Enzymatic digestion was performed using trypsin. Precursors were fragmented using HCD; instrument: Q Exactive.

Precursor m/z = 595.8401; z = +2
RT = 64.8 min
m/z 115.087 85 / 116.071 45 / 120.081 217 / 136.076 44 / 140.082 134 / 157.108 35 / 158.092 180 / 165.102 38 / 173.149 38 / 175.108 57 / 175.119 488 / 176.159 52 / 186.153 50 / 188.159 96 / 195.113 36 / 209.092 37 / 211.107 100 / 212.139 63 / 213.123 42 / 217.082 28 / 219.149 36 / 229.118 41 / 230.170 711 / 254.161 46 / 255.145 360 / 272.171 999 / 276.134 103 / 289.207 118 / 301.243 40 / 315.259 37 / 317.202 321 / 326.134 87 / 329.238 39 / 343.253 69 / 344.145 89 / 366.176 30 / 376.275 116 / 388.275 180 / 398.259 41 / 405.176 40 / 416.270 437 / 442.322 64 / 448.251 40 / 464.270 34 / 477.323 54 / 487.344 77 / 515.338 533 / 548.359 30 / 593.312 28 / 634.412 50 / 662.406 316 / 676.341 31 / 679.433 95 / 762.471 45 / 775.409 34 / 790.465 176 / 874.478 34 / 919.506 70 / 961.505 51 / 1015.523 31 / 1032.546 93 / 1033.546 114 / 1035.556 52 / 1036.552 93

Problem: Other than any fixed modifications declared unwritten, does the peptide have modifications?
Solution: Yes, the peptide is modified: a TMT 6/10/11-plex tag on the N-terminus.

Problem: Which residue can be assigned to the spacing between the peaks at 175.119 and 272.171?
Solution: Gap 97.052: proline (P), residue mass 97.053.

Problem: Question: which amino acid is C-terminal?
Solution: Arginine [R].

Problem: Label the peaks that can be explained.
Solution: 175.12 [y1] | 272.17 [y2] | 676.34 [y5] | 775.41 [y6] | 874.48 [y7] | 317.20 [b1] | 416.27 [b2] | 515.34 [b3] | 662.41 [b4] | 790.47 [b5] | 919.51 [b6] | 157.11 [y1-H2O] | 158.09 [y1-NH3] | 254.16 [y2-H2O] | 255.15 [y2-NH3] | 398.26 [b2-H2O] | 289.21 [a1] | 388.28 [a2] | 487.34 [a3] | 634.41 [a4] | 762.47 [a5] | 276.13 [int FQ] | 405.18 [int FQE] | 120.08 [immonium F] | 230.17 [tag ion]

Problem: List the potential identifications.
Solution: (tmt)-SVVFQEPR
Match confidence: high

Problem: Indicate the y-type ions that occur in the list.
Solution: y1, y2, y5, y6 and y7.